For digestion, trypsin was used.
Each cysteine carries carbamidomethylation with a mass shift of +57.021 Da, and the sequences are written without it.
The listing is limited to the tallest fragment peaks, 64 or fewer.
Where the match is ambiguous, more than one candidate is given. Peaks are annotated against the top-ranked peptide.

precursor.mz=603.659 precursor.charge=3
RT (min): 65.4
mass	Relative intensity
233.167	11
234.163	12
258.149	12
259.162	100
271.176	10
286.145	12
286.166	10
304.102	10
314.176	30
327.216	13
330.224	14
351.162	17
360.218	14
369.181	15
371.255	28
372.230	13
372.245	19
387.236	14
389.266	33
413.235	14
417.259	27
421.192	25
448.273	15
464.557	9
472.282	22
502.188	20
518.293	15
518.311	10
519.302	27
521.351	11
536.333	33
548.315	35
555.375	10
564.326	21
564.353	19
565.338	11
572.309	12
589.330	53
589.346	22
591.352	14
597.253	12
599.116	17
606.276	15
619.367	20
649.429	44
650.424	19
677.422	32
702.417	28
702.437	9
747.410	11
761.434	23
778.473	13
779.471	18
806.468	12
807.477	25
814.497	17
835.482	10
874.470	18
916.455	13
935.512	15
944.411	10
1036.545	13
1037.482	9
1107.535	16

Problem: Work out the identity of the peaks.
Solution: y4 = 518.29; y5 +A = 589.33; y6 +I = 702.42; y8 +GD = 874.47; b3 +RFI = 417.26; b4 +F = 564.33; b5 +L = 677.42; b6 +E = 806.47; b7 +E = 935.51; b9 +GD = 1107.54; y3-NH3 = 372.23; y5-NH3 = 572.31; b2-H2O = 286.17; a3 = 389.27; a4 = 536.33

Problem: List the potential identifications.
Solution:
#1 RFIFLEEGDIAEITR [firm, 99%]